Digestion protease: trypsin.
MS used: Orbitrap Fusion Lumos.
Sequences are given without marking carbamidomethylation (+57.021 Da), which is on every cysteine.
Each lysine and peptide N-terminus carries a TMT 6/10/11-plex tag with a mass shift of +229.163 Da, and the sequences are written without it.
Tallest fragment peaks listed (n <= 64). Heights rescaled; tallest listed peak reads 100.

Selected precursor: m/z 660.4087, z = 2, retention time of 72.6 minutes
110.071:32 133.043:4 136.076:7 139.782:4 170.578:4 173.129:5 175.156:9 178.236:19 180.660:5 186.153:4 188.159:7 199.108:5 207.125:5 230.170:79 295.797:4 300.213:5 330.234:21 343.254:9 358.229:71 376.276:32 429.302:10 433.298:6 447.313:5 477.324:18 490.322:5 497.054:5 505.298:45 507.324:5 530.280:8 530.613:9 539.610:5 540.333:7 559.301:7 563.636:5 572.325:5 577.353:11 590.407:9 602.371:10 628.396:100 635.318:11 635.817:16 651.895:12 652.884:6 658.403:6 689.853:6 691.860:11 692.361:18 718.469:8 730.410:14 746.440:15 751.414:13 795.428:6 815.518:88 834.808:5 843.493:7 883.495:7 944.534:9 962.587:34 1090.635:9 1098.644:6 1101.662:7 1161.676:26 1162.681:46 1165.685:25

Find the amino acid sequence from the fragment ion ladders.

A precursor at m/z 660.4087 with charge 2+ means a neutral mass of 1318.803 Da.

y series, reading in from the C-terminus, initial value water plus a proton (19.018):
y1 376.276: +357.258 = K(+229.16)
y2 477.324: +101.048 = T
y3 590.407: +113.083 = L/I
y4 718.469: +128.062 = Q
y5 815.518: +97.049 = P
y6 962.587: +147.069 = F
Delta mass, final y ion to intact peptide (MH+): 357.22 = Q with the terminal +229.16

b ladder from the N-terminus, baseline proton = 1.007:
b1 358.229: +357.222 = Q with the terminal +229.16
b2 505.298: +147.069 = F
b4 730.410: +225.112 = a gap that fits P + Q (order open)
b5 843.493: +113.083 = L/I
b6 944.534: +101.041 = T
The gap from the last b ion to the whole peptide (MH+, less water) is 357.27, which corresponds to K(+229.16)

It matches QFPQLTK, which is 1318.801 Da by calculation. Caveat: nothing in these steps tells L from I.

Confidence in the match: secure
Annotated peaks:
ion	m/z
y5	815.518
intact tag	230.170
b1	358.229
b2	505.298
y6	962.587
y1	376.276
a1	330.234
y2	477.324
b4	730.410
precursor-NH3 2+	651.895
b6	944.534
y3	590.407
y4	718.469
b5	843.493